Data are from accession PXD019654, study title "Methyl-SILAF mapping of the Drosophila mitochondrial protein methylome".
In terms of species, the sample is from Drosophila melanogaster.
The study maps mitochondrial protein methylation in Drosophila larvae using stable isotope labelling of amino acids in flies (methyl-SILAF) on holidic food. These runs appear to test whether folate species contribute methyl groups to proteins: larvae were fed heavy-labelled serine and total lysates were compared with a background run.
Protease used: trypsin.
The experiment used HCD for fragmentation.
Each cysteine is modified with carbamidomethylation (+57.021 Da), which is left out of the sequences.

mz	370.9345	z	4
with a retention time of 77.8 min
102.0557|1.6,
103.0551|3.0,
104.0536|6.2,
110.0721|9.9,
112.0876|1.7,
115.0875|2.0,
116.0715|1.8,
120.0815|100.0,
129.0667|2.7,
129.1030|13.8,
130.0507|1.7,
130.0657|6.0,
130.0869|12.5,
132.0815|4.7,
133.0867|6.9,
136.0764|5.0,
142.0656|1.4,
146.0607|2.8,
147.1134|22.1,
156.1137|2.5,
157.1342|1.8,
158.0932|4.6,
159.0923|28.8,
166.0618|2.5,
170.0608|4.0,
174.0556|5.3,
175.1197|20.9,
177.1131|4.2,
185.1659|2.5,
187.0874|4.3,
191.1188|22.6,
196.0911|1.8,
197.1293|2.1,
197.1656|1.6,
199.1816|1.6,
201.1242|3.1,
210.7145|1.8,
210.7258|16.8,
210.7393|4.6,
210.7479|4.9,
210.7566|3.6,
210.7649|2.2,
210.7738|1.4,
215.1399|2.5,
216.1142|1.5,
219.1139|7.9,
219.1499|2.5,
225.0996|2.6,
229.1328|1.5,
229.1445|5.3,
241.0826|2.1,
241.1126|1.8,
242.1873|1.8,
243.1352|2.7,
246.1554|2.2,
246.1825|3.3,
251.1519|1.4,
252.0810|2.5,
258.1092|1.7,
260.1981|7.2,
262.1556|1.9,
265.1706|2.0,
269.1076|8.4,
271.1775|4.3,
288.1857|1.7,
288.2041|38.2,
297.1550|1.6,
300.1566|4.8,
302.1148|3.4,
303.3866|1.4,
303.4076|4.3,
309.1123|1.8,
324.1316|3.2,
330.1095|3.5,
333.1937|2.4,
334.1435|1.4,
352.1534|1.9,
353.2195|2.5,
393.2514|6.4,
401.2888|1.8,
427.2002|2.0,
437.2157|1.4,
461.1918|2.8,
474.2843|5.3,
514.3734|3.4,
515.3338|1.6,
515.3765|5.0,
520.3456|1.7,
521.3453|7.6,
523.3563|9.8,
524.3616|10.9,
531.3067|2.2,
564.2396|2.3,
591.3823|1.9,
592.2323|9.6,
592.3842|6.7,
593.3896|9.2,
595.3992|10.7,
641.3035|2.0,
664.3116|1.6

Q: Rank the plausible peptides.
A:
#1 MHADHITGSGWLR [99%]

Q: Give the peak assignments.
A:
y(2)	288.2041
imm. W	159.0923
y(1)	175.1197
imm. H	110.0721
b(5)	592.2323
b(2)	269.1076
imm. M	104.0536
y(3)	474.2843
y(1)-NH3	158.0932
y(2)-NH3	271.1775
internal HAD	324.1316
internal HADH	461.1918
a(5)	564.2396
y(4)	531.3067
a(2)	241.1126
imm. R-NH3	112.0876
y(3)-NH3^2	229.1328
internal ADHI	437.2157

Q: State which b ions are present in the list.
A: b2 and b5.

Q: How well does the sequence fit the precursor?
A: Calculated m/z: 370.9333; error: +3.2 ppm.

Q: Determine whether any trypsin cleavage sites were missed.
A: No.